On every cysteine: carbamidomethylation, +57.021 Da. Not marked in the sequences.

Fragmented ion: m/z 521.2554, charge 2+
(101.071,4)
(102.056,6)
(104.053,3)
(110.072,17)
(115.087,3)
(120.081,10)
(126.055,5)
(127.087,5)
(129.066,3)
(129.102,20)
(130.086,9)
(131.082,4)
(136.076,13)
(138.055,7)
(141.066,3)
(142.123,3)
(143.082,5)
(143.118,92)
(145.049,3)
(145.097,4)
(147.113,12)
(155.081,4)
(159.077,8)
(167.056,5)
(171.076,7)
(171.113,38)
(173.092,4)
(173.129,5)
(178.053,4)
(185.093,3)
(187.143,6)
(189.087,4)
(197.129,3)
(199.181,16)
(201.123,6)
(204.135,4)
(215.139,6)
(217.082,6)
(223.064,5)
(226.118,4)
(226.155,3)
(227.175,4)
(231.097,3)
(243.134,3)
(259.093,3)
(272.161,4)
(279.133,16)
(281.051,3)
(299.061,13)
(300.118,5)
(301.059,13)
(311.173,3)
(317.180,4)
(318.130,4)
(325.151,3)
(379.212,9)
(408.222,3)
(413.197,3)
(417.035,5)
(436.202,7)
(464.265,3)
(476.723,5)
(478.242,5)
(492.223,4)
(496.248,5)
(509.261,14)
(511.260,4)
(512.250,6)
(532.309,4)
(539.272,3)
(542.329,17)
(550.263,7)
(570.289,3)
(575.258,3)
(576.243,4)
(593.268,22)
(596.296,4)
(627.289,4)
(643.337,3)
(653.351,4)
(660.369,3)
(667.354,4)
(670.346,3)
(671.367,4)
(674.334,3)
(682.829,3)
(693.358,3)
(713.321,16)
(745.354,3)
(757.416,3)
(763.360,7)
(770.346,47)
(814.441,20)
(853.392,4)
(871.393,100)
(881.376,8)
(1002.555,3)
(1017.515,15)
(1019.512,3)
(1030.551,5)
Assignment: AVTGYRDPY (prob. 95%)
Elemental formula: C47H68N12O15
Share of listed intensity explained: 47%
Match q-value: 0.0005
Species: Homo sapiens
Termini: one end was not made by the enzyme
Peak assignments:
internal-TG-28 131.082
imm. Y 136.076
internal-TG-18 141.066
a2 143.118
internal-TG 159.077
b2 171.113
internal-VT-28 173.129
internal-VT 201.123
b3 272.161
y2 279.133
b4-18 311.173
y7^2 436.202
y8-18^2 476.723
internal-TGYR 478.242
internal-GYRD 492.223
p-18^2 512.250
y4 550.263
y5 713.321
b7-18 745.354
b7 763.360
y6 770.346
y7-18 853.392
y7 871.393

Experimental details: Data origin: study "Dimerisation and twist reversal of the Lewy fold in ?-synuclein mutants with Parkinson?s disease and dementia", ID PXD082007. The sample originates from Homo sapiens. Sample details: material: brain; extract: sarkosyl-insoluble fraction; method: label-free LC-MS/MS, Q Exactive Plus. The proteins were cleaved with trypsin. Ion dissociation was performed by HCD.